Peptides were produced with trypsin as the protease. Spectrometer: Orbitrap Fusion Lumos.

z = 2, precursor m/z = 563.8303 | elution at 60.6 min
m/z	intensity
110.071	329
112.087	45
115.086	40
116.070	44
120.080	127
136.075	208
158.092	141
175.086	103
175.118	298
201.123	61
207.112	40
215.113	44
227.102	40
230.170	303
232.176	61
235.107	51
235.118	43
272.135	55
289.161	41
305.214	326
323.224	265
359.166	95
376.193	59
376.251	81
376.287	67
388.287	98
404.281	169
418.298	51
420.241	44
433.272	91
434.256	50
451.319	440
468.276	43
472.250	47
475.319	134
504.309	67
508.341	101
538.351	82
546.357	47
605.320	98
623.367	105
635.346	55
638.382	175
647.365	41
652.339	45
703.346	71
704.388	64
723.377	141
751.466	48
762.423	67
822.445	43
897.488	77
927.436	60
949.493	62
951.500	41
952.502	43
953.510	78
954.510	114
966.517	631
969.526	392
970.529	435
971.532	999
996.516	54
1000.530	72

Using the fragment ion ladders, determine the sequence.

Precursor: m/z 563.8303; charge: 2+; neutral mass: 1125.646 Da.

Beginning at water plus a proton (19.018), read the y ions from the C-terminus:
y1 175.118: +156.100 = R
y? 289.161: +114.043 = a mass that would fit N, or G + G
y? 376.193: +87.032 = S
y? 652.339: +276.146 = perhaps L/I + Y (order unknown)
y? 723.377: +71.038 = A
Final y -> MH+: 403.28 = V with the terminal +304.21

b ions: N-terminus first, starting mass one proton (1.007):
b1 404.281: +403.274 = V with the terminal +304.21
b2 475.319: +71.038 = A
b3 638.382: +163.063 = Y
b4 751.466: +113.084 = L/I

Combined: [TMTpro]-VAYLS{114.043}R. These steps give only the mass of each gap. Leu and Ile weigh the same, so both are written L.

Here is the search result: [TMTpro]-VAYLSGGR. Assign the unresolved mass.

The gap of 114.043 is GG, calculated 114.043.
Peptide mass: 1125.647 Da (calculated).

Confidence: near certain
Peak labels: y1 at 175.118 | y3 at 289.161 | y4 at 376.193 | y6 at 652.339 | y7 at 723.377 | b1 at 404.281 | b2 at 475.319 | b3 at 638.382 | b4 at 751.466 | y1-17 at 158.092 | y2-17 at 215.113 | y3-17 at 272.135 | y4-17 at 359.166 | y5-17 at 472.250 | a1 at 376.287 | immonium R-17 at 112.087 | immonium Y at 136.075 | intact tag at 305.214